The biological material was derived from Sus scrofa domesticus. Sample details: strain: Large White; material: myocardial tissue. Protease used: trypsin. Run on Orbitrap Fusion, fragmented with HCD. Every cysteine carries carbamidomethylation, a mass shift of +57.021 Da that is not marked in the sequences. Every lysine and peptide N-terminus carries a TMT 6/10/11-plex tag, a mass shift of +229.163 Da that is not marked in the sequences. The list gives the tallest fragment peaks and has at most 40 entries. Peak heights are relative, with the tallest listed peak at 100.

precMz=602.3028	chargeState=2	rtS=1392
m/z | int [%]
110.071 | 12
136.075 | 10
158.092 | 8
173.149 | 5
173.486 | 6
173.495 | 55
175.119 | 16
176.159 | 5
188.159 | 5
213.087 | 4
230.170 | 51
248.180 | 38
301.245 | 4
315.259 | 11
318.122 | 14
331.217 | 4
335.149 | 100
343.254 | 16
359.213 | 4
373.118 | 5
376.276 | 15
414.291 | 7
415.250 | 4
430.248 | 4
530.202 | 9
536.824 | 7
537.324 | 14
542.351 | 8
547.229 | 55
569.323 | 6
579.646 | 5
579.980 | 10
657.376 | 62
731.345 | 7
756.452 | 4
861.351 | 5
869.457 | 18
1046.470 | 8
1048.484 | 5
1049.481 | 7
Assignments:
m/z 158.092: y1-17
m/z 175.119: y1
m/z 213.087: internal DP
m/z 230.170: tag ion
m/z 315.259: a1
m/z 318.122: y2-17
m/z 335.149: y2
m/z 343.254: b1
m/z 373.118: internal PDC
m/z 414.291: b2
m/z 530.202: y4-17
m/z 542.351: b3
m/z 547.229: y4
m/z 657.376: b4
m/z 861.351: y7
m/z 869.457: b6
Peptide call: IAQDPDCR (99%)
Elemental formula: C46[13C]4H83N14[15N]O17S
Monoisotopic mass: 1202.5917 Da
Share of listed intensity explained: 61%
Backbone bonds with an ion: 6 of 7
Measured neutral mass: 1202.591 Da
Order not shown by the fragments: P5-D6